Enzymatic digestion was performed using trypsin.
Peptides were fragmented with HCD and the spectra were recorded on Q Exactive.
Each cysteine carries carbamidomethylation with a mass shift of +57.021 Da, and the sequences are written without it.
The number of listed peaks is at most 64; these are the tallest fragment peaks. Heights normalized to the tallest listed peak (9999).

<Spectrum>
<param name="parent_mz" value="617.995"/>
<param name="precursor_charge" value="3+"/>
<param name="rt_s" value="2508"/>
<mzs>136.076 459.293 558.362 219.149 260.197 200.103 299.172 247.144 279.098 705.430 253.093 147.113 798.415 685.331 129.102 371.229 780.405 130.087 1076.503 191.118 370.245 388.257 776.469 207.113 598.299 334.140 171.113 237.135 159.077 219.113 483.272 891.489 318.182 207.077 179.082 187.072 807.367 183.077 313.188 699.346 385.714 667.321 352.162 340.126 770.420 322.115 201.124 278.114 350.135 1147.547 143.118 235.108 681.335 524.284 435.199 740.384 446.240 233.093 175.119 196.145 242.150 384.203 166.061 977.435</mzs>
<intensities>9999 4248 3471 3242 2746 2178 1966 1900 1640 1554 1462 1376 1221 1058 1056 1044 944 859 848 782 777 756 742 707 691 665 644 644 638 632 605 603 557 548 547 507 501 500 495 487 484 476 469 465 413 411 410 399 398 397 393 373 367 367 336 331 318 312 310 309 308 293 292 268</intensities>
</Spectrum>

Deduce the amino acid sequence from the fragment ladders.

Precursor m/z = 617.995, charge = 3+, neutral mass = 1850.963 Da.

y-ion ladder, read starting at the C-terminus, from H2O plus a proton (19.018):
y1 147.113: +128.095 = K
y2 260.197: +113.084 = L/I
y3 388.257: +128.060 = Q
y4 459.293: +71.036 = A
y5 558.362: +99.069 = V
y6 705.430: +147.068 = F
y7 776.469: +71.039 = A
y8 891.489: +115.020 = D
What remains between the final y ion and the whole peptide (MH+)? 960.48 = a gap (residues unknown)

b ladder (N-terminus first), start = proton (1.007):
b2 247.144: +246.137 = a gap (could be F + V, in either order)
b4 483.272: +236.128 = a gap (could be H + V, in either order)
b5 598.299: +115.027 = D
b6 685.331: +87.032 = S
b7 798.415: +113.084 = L/I
b9 1076.503: +278.088 = a gap (could be D + Y, or M + M(+15.99), in either order)
b10 1147.547: +71.044 = A

Between the cleavages of b 798.415 and y 891.489, by the precursor mass: 163.07 = Y

The steps fix [246.137][236.128]DSLYDAFVAQLK, where a mass stands for residues that they leave open. Each L may be isoleucine.

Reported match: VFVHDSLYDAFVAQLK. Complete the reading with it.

The gap of 246.137 is VF, calculated 246.137.
The gap of 236.128 is VH, calculated 236.127.
The peptide's calculated mass is 1850.957 Da.

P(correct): 0.99
Matched peaks: y1 +K 147.113, y2 +L 260.197, y3 +Q 388.257, y4 +A 459.293, y5 +V 558.362, y6 +F 705.430, y7 +A 776.469, y8 +D 891.489, b2 +VF 247.144, b4 +VH 483.272, b5 +D 598.299, b6 +S 685.331, b7 +L 798.415, b9 +YD 1076.503, b10 +A 1147.547, y1-H2O 129.102, y1-NH3 130.087, y3-H2O 370.245, y3-NH3 371.229, b6-H2O 667.321, b7-H2O 780.405, a2 219.149, a7 770.420, int VA-CO 143.118, int DA-CO 159.077, int VA 171.113, int DA 187.072, int AF-CO 191.118, int AQ 200.103, int SL 201.124, int AF 219.113, int VH 237.135, int QL 242.150, int HD 253.093, int YD 279.098, int VAQ 299.172, int AQL 313.188, int AFV 318.182, int HDS-H2O 322.115, int DAF 334.140, int HDS 340.126, int YDA 350.135, int VHD 352.162, int FVH 384.203, int FVAQ 446.240, Imm-Y 136.076